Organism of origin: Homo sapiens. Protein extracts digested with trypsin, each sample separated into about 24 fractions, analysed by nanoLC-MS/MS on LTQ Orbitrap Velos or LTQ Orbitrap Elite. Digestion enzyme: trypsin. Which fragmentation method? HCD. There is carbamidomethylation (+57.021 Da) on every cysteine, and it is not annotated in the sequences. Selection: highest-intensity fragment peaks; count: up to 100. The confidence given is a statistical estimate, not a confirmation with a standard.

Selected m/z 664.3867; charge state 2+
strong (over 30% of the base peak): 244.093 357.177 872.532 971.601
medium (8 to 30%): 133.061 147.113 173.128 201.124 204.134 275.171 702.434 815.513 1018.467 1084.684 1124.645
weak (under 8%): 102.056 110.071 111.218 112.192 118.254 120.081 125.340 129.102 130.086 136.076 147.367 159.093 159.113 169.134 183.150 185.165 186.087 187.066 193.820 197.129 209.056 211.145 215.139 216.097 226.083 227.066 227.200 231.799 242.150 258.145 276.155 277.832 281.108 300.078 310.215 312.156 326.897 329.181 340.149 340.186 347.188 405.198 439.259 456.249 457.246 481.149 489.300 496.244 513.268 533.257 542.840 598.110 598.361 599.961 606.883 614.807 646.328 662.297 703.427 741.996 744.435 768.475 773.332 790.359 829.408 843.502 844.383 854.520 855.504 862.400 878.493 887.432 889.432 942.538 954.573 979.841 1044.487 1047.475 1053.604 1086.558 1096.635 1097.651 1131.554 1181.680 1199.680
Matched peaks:
m/z 129.10: y1-H2O+
m/z 130.09: y1-NH3+
m/z 147.11: y1+
m/z 197.13: internal-TL-H2O
m/z 204.13: y2+
m/z 215.14: internal-TL
m/z 216.10: a2+
m/z 226.08: b2-H2O+
m/z 227.07: b2-NH3+
m/z 242.15: internal-QL
m/z 244.09: b2+
m/z 258.15: y3-NH3+
m/z 275.17: y3+
m/z 329.18: a3+
m/z 340.15: b3-NH3+
m/z 357.18: b3+
m/z 456.25: b4+
m/z 489.30: y5+
m/z 496.24: b5-NH3+
m/z 513.27: b5+
m/z 542.84: y11++
m/z 598.36: y12-NH3++
m/z 606.88: y12++
m/z 702.43: y7+
m/z 815.51: y8+
m/z 854.52: y9-H2O+
m/z 855.50: y9-NH3+
m/z 872.53: y9+
m/z 954.57: y10-NH3+
m/z 971.60: y10+
m/z 1053.60: b10+
m/z 1084.68: y11+
m/z 1124.65: b11+
Potential peptides:
  DQLVGLGRTLAGK, confident, 99%
Modifications: none
Monoisotopic mass: 1326.7619 Da
Error: -2.3 ppm
Bonds covered: 10 of 12
Protein match: Elongator complex protein 1 (ELP1, O95163)
Protein positions: 1043-1055
Organism: Homo sapiens
Neutral mass: 1326.759 Da
Order not shown by the fragments: G7-R8, T9-L10